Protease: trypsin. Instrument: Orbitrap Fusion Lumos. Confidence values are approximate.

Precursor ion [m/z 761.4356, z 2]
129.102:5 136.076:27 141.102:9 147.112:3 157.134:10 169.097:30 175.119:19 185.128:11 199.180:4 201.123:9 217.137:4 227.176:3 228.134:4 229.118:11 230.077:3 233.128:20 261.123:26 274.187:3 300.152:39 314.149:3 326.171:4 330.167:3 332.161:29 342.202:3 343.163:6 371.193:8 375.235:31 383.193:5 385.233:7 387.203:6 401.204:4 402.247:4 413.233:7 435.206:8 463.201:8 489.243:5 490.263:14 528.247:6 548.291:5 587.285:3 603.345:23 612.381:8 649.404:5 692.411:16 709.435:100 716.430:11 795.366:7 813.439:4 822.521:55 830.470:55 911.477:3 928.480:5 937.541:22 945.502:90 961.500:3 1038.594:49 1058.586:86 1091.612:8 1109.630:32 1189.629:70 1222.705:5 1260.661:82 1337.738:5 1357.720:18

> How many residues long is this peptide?
The peptide is 15 residues long.

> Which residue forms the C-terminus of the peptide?
R, that is, arginine.

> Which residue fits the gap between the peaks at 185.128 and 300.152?
The residue matching the gap of 115.024 is aspartate (D), residue mass 115.027.

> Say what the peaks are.
y(1) +R: 175.119
y(4) +GGI: 402.247
y(6) +PL: 612.381
y(7) +P: 709.435
y(8) +L: 822.521
y(9) +D: 937.541
y(10) +T: 1038.594
y(11) +A: 1109.630
y(12) +L: 1222.705
y(13) +D: 1337.738
b(2) +AL: 185.128
b(3) +D: 300.152
b(4) +L: 413.233
b(8): 813.439
y(7)-NH3: 692.411
y(11)-H2O: 1091.612
y(12)-NH3++: 603.345
a(2): 157.134
int(LGG): 228.134
int(DLP): 326.171
int(TDL): 330.167
int(LDL): 342.202
int(DLAT): 401.204

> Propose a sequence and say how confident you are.
ALDLATDLPPLGGIR
Probability: 99%
Other contenders: nothing close

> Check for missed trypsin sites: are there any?
No.

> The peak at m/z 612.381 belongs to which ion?
Assignment for m/z 612.381: y(6), i.e. the last 6 residues (PLGGIR), charge 1+.